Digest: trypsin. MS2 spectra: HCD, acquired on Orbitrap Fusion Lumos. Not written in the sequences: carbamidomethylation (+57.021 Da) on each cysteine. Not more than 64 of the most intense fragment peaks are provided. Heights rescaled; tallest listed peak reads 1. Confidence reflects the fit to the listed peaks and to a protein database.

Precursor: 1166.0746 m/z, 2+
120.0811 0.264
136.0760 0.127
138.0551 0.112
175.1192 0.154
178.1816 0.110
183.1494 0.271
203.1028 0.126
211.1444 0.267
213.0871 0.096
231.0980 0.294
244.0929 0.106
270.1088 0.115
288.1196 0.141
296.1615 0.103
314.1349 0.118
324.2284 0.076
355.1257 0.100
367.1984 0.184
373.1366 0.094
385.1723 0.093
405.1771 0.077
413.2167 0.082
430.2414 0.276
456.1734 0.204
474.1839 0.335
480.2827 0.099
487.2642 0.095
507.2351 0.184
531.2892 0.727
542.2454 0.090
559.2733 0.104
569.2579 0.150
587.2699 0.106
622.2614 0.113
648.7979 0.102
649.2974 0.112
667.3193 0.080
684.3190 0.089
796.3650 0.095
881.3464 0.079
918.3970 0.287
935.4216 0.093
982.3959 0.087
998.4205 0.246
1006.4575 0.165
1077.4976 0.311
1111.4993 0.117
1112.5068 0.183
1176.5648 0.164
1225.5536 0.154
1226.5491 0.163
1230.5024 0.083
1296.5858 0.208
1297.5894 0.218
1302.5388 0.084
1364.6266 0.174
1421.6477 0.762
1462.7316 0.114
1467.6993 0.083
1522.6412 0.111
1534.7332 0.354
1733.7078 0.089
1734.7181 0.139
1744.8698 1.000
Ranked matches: {"TEGADIPIIGGMVAAW(diox)ADTPSAR": 0.85}
Modifications: dioxidation on W16
Chemical formula: C100H159N27O35S
Matched intensity: 64%
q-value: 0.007
Ion assignments: 175.1192 -> y1+ | 430.2414 -> y4+ | 531.2892 -> y5+ | 935.4216 -> y8+ | 1006.4575 -> y9+ | 1077.4976 -> y10+ | 1176.5648 -> y11+ | 1364.6266 -> y13+ | 1421.6477 -> y14+ | 1534.7332 -> y15+ | 1744.8698 -> y17+ | 231.0980 -> b2+ | 288.1196 -> b3+ | 474.1839 -> b5+ | 587.2699 -> b6+ | 684.3190 -> b7+ | 413.2167 -> y4-NH3+ | 918.3970 -> y8-NH3+ | 213.0871 -> b2-H2O+ | 270.1088 -> b3-H2O+ | 456.1734 -> b5-H2O+ | 569.2579 -> b6-H2O+ | 203.1028 -> a2+ | 559.2733 -> a6+ | 183.1494 -> internal-IP-CO | 211.1444 -> internal-IP | 244.0929 -> internal-GAD | 314.1349 -> internal-DTP | 324.2284 -> internal-IPI | 373.1366 -> internal-EGAD | 385.1723 -> internal-ADTP